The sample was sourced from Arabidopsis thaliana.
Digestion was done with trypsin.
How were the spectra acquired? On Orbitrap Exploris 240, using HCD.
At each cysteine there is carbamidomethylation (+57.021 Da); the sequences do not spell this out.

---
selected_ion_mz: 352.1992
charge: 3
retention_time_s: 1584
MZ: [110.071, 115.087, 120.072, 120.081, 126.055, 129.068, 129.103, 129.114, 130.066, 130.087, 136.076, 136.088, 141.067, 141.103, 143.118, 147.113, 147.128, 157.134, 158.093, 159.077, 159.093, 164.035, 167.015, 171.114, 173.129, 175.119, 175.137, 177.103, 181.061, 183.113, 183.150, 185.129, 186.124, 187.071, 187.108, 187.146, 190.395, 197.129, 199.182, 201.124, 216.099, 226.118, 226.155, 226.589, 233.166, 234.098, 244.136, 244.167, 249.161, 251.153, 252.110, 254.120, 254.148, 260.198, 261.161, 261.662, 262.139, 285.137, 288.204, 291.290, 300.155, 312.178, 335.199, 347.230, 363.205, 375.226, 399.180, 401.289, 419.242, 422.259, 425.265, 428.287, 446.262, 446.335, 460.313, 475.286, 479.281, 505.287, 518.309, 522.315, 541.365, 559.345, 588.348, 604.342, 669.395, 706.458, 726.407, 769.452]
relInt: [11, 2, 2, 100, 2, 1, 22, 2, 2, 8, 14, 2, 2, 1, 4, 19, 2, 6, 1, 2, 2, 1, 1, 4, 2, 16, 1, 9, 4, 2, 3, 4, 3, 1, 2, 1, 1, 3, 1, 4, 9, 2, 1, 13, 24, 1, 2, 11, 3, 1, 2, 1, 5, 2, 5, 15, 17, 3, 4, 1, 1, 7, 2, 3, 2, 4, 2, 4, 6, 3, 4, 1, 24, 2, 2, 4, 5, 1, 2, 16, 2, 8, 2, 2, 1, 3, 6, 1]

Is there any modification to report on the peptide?
Modifications to report: none.

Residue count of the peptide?
9 residues in total.

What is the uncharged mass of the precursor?
1053.576 Da [(m/z − 1.00728) × 3].

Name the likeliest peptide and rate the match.
SQIGFPIHR, 0.99

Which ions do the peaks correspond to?
120.081 = immonium F, 522.315 = y4, 175.119 = y1, 261.662 = y4^2, 110.071 = immonium H, 216.099 = b2, 312.178 = y2, 726.407 = y6, 425.265 = y3, 129.114 = immonium R, 335.199 = y5^2, 505.287 = y4-NH3, 158.093 = y1-NH3, 669.395 = y5

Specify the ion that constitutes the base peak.
m/z 120.081 is identified as immonium F, representing the immonium ion of phenylalanine.

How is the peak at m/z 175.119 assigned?
That peak, m/z 175.119, is y1: the last residue (R), charge 1+.

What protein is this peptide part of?
Phosphoglycerate mutase family protein (At3g60450, A0A1I9LN21), residues 92 to 100 (other genes whose proteins hold it: 2).

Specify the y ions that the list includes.
y1, y2, y3, y4, y5 and y6.